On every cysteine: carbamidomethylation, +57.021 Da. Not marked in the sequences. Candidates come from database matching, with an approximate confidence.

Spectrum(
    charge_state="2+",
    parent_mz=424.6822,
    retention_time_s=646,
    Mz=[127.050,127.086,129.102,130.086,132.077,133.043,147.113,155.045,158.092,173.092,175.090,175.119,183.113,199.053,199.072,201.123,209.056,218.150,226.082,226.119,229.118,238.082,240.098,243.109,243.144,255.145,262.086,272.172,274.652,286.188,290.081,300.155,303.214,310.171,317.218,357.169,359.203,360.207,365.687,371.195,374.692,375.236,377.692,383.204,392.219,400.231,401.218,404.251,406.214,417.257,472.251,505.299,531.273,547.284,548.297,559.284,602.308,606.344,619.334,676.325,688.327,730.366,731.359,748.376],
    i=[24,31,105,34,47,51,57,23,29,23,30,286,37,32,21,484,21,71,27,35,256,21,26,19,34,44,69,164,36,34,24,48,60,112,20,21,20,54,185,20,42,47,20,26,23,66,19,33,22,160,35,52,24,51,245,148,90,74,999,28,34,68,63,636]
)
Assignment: CESAEPR
Est. probability: 99%
Modifications: only the fixed ones
Calculated mass: 847.3494 Da
Intensity explained: 16%
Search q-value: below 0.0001
Protein: Pre-mRNA-processing factor 6 (PRPF6, O94906)
Residues: 901-907
Interpreted peaks:
y1	175.119
y2	272.172
y3	401.218
y4	472.251
y5	559.284
y6	688.327
b2	290.081
y1-NH3	158.092
y2-NH3	255.145
y3-H2O	383.204
a1	133.043
a2	262.086

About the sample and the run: Species of origin: Homo sapiens. The study asks which human proteins physically associate with Amuc_2172, a GCN5-related acetyltransferase from Akkermansia muciniphila that acts as a histone lactylation transferase. HEK293T cells expressing Flag-tagged Amuc_2172 or a control vector were subjected to anti-Flag immunoprecipitation, and the co-purified proteins were identified by LC-MS/MS. Experimental condition: strain: HEK293T; material: cells; genotype: control vector; treatment: control (empty vector); extract: anti-Flag immunoprecipitation. Cleaved with trypsin. Instrument: Orbitrap Fusion Lumos; fragmentation: HCD.